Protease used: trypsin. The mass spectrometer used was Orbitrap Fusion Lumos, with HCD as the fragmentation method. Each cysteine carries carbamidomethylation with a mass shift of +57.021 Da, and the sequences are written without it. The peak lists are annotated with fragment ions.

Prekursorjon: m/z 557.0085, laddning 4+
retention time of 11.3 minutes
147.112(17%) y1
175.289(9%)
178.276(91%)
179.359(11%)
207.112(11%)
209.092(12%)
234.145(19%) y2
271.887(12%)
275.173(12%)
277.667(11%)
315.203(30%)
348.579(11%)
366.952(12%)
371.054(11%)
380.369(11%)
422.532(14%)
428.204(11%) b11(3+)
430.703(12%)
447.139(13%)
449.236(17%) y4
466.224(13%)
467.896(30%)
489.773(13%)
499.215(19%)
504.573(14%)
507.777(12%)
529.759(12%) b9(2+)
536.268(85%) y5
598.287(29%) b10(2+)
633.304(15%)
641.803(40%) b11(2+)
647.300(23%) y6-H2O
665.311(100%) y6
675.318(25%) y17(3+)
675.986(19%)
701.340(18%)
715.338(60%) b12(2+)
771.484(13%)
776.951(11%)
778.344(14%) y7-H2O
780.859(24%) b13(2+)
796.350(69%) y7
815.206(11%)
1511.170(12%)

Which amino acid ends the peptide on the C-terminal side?
Lysine, i.e. K.

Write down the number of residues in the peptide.
19 amino acid residues.

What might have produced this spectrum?
1. SNSRSQQNRHSFMESSQSK (0.99)

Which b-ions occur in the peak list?
b9, b10, b11, b12 and b13.

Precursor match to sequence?
The m/z should be 557.0083 in theory, so the error is +0.4 ppm.

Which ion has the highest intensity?
mz=665.311; ion=y6; description=the last 6 residues (ESSQSK), charge 1+